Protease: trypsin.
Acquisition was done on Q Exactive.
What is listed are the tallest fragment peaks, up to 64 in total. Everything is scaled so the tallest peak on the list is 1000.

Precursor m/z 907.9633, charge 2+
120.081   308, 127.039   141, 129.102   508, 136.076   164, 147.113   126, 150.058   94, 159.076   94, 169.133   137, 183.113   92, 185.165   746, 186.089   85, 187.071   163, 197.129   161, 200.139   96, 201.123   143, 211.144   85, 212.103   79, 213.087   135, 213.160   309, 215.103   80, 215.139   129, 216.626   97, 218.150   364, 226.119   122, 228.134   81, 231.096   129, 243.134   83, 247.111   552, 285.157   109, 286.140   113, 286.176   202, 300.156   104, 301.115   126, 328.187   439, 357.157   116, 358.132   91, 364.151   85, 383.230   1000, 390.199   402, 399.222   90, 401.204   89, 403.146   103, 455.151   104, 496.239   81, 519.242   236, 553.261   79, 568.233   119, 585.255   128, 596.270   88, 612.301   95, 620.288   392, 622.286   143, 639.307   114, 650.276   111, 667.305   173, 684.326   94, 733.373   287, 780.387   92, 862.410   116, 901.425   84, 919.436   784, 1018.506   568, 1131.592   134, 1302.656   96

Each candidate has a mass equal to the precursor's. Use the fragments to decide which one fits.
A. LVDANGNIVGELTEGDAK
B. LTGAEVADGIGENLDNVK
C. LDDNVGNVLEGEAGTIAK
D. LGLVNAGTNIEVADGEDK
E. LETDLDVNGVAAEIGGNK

The answer is LVDANGNIVGELTEGDAK, option A. The b and y ions that match come to 15 for A, 2 for B, 2 for C, 1 for D and 2 for E.

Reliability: confident, 99%
Fragment matches: 129.102 [y1-H2O]; 147.113 [y1]; 159.076 [int. DA-CO]; 185.165 [a2]; 186.089 [int. AN]; 187.071 [int. DA]; 197.129 [int. LT-H2O]; 200.139 [y2-H2O]; 201.123 [y2-NH3]; 213.087 [int. TE-H2O]; 213.160 [b2]; 215.103 [int. VD]; 215.139 [int. LT]; 218.150 [y2]; 228.134 [int. NI]; 231.096 [int. TE]; 243.134 [int. EL]; 285.157 [int. GNI]; 286.140 [int. VDA]; 300.156 [int. GEL]; 301.115 [int. DAN]; 328.187 [b3]; 390.199 [y4]; 399.222 [b4]; 401.204 [int. GELT]; 403.146 [int. TEGD]; 496.239 [b5-NH3]; 519.242 [y5]; 553.261 [b6-NH3]; 620.288 [y6]; 667.305 [b7-NH3]; 684.326 [b7]; 733.373 [y7]; 780.387 [b8-NH3]; 862.410 [y8]; 901.425 [y9-H2O]; 919.436 [y9]; 1018.506 [y10]; 1131.592 [y11]; 1302.656 [y13]